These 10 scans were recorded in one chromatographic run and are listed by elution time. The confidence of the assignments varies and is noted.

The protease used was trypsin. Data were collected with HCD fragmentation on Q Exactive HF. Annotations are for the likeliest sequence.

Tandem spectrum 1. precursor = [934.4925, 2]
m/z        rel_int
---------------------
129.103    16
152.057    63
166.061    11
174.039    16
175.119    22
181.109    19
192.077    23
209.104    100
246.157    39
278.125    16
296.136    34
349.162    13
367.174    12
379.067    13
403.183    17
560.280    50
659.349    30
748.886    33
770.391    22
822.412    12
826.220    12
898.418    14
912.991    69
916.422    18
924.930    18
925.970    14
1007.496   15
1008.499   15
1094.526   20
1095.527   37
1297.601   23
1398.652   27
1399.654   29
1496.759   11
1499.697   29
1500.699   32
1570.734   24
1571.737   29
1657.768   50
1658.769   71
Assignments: none
Candidate: none found

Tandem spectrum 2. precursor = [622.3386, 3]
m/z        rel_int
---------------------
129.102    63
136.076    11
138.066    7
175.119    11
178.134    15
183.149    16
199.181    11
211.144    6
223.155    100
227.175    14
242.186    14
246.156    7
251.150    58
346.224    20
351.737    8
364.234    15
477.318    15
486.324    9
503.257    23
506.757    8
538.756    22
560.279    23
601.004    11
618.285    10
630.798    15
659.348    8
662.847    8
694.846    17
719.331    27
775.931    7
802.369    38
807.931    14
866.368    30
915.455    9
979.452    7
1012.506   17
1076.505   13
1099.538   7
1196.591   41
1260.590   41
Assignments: 175.119: y1 +R, 246.156: y2 +A, 503.257: y4 +QQ(+0.98), 618.285: y5 +D, 719.331: y6 +T, 866.368: y7 +M(+15.99), 979.452: y8 +I, 1076.505: y9 +P, 538.756: y9²⁺, 1260.590: y11 +PS, 630.798: y11²⁺, 694.846: y12²⁺ +K, 807.931: y14²⁺ +LL, 251.150: b2 +HI, 364.234: b3 +L, 477.318: b4 +L, 351.737: b6²⁺ +KP, 802.369: y7-CH4SO, 915.455: y8-CH4SO, 1012.506: y9-CH4SO, 506.757: y9-CH4SO²⁺, 1099.538: y10-CH4SO, 1196.591: y11-CH4SO, 662.847: y12-CH4SO²⁺, 775.931: y14-CH4SO²⁺, 346.224: b3-H2O, 223.155: a2, 601.004: precursor-CH4SO³⁺, 183.149: PI-CO internal, 199.181: IL-CO internal, 211.144: PI internal, 227.175: IL internal, 242.186: LK internal
Candidate: HILLKPSPIM(+15.99)TDQQ(+0.98)AR
Conf.: low, 50%
Alternative assignments: HILLKPSPIM(+15.99)TDQ(+0.98)QAR - low, 45%

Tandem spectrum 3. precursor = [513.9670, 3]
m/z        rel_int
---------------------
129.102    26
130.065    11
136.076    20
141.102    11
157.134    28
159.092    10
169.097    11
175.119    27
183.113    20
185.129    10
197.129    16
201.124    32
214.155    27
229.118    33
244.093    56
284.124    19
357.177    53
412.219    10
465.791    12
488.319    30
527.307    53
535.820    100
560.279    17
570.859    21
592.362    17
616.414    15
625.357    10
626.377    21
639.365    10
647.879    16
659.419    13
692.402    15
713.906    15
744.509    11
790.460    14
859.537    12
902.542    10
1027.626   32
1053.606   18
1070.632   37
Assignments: none
Candidate: unidentified

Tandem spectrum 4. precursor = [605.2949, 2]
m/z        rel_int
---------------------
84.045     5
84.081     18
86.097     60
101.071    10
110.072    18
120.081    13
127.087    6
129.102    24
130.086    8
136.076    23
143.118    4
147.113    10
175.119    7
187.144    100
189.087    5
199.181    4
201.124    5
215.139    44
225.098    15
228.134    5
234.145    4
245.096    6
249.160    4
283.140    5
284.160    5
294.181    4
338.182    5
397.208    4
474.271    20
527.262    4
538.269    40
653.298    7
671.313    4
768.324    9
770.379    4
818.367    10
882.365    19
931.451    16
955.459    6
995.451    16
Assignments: 147.113: y1 +K, 294.181: y2 +F, 538.269: y4 +PM(+15.99), 653.298: y5 +D, 768.324: y6 +N(+0.98), 882.365: y7 +N, 995.451: y8 +L, 215.139: b2 +TL, 129.102: y1-H2O, 130.086: y1-NH3, 474.271: y4-CH4SO, 818.367: y7-CH4SO, 931.451: y8-CH4SO, 187.144: a2, 228.134: LN internal, 245.096: PM(+15.99) internal, 84.081: imm. K-NH3, 86.097: imm. L/I, 120.081: imm. F
Candidate: TLLNN(+0.98)DPM(+15.99)FK
Conf.: fairly high, 90%
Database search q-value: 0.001

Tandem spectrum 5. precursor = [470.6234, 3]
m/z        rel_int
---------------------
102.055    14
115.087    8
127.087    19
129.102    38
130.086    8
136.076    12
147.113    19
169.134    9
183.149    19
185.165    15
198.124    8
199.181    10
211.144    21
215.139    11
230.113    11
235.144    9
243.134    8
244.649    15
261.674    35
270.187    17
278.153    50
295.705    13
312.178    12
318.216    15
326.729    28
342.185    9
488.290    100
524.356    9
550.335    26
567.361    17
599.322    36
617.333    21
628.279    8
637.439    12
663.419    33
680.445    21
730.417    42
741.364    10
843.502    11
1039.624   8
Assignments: 147.113: y1 +K, 278.153: y2 +M, 488.290: y4 +PI, 244.649: y4²⁺, 617.333: y5 +E, 730.417: y6 +L, 843.502: y7 +L, 1039.624: y9 +PV, 567.361: b5, 680.445: b6 +L, 129.102: y1-H2O, 130.086: y1-NH3, 599.322: y5-H2O, 550.335: b5-NH3, 663.419: b6-NH3, 183.149: PI-CO internal, 211.144: PI internal, 215.139: LE-CO internal, 243.134: LE internal, 342.185: PIM internal, 102.055: imm. E
Candidate: K(+43.01)AKPVLLEPIMK
Conf.: medium, 70%
Alternative assignments: KAK(+43.01)PVLLEPIMK - very low, 20%

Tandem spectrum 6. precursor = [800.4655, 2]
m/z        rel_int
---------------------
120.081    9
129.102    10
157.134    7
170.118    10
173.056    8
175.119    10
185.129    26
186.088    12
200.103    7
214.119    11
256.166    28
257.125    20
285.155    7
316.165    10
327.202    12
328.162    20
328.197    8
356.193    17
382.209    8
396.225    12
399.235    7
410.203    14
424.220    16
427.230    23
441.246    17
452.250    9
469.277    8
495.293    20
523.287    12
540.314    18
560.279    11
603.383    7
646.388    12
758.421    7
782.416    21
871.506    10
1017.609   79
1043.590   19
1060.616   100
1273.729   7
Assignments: 646.388: y6, 1060.616: y10, 1273.729: y12 +NV, 185.129: b2 +IA, 256.166: b3 +A, 327.202: b4 +A, 441.246: b5 +N, 540.314: b6 +V, 129.102: y1-H2O, 1043.590: y10-NH3, 424.220: b5-NH3, 523.287: b6-NH3, 157.134: a2, 186.088: AN internal, 214.119: NV internal, 257.125: AAN internal, 285.155: ANV internal, 316.165: PAF internal, 328.162: AAAN internal, 356.193: AANV internal, 382.209: ANVP internal, 120.081: imm. F
Candidate: IAAANVPAFVSGK(+43.01)ALK
Conf.: very low, 35%

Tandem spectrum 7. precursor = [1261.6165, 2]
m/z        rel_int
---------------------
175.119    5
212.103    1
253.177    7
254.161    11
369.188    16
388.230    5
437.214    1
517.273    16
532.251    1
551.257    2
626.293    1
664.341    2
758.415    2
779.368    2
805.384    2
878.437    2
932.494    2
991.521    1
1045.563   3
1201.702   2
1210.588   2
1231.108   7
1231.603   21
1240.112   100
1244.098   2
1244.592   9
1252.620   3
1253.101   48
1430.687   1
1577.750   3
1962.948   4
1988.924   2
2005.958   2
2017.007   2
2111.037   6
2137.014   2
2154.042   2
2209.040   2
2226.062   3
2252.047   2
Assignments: 175.119: y1 +R, 388.230: y4 +AAA, 517.273: y5 +E, 1244.592: y11, 1430.687: y12 +W, 1577.750: y13 +F, 2154.042: y17, 254.161: b2 +RP, 369.188: b3 +D, 532.251: b4 +Y, 2005.958: b15, 2137.014: y17-NH3, 2252.047: y18-NH3, 1988.924: b15-NH3, 1253.101: precursor-NH3²⁺
Candidate: RPDYIK(+43.01)EFWNVVNWDEAAAR
Conf.: very low, 35%

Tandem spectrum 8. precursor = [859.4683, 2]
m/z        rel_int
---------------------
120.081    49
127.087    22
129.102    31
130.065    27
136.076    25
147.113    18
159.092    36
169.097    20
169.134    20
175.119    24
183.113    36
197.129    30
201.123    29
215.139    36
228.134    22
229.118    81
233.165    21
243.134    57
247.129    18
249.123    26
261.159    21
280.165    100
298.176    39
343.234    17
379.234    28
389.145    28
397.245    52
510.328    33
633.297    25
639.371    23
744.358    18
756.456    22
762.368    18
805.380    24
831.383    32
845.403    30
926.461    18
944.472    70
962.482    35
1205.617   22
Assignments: 247.129: y2 +EV, 756.456: y7, 261.159: b2 +IF, 762.368: b7, 962.482: b9 +SI, 229.118: y2-H2O, 744.358: b7-H2O, 831.383: b8-H2O, 944.472: b9-H2O, 233.165: a2, 280.165: SIP-H2O internal, 298.176: SIP internal, 397.245: VSIP internal, 510.328: PVTVI internal, 639.371: PVTVIE internal, 120.081: imm. F
Candidate: IFTEDGVSIPVTVIEV
Conf.: fairly high, 85%
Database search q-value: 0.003

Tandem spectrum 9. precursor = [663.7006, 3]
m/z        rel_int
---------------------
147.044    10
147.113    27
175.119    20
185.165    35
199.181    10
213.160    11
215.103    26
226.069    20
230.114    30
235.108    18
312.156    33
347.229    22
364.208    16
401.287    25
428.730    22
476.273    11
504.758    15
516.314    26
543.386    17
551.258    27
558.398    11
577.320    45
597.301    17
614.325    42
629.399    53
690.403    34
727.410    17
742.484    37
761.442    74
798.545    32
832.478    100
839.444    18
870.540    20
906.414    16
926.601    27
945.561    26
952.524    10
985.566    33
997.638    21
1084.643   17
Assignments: 147.113: y1 +K, 347.229: y3 +SL, 476.273: y4 +E, 577.320: y5 +T, 690.403: y6 +I, 761.442: y7 +A, 832.478: y8 +A, 945.561: y9 +L, 230.114: b2 +TQ, 614.325: b6, 727.410: b7 +L, 364.208: b7²⁺, 428.730: b8²⁺ +E, 597.301: b6-NH3
Candidate: TQAK(+43.01)AALESTLAAITESLK
Conf.: fairly high, 85%
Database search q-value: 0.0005

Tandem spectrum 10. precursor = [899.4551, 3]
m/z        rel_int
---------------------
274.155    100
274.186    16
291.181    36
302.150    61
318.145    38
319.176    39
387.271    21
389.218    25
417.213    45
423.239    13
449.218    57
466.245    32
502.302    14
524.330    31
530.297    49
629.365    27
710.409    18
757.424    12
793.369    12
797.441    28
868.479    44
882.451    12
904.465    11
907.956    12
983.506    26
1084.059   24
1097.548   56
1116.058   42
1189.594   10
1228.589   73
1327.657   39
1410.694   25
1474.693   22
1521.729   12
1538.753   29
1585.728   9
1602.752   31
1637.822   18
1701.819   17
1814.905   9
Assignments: 274.186: y2 +VR, 387.271: y3 +L, 524.330: y4 +H, 710.409: y5 +W, 797.441: y6 +S, 868.479: y7 +A, 983.506: y8 +D, 1097.548: y9 +N, 1228.589: y10 +M, 1327.657: y11 +V, 1474.693: y12 +M(+15.99), 1602.752: y13 +Q, 1701.819: y14 +V, 1814.905: y15 +L, 907.956: y15²⁺, 1116.058: y19²⁺, 1189.594: y20²⁺ +F, 319.176: b2 +K(+43.01)F, 466.245: b3 +F, 882.451: b7, 1410.694: y12-CH4SO, 1538.753: y13-CH4SO, 1585.728: y13-NH3, 793.369: y13-NH3²⁺, 1637.822: y14-CH4SO, 1084.059: y19-CH4SO²⁺, 302.150: b2-NH3, 449.218: b3-NH3, 291.181: a2, 318.145: PGY internal, 417.213: PGYV internal, 530.297: PGYVL internal, 629.365: PGYVLV internal
Candidate: K(+43.01)FFPGYVLVQM(+15.99)VMNDASWHLVR
Conf.: low, 55%
Alternative assignments: (+43.01)-KFFPGYVLVQM(+15.99)VMNDASWHLVR - very low, 30%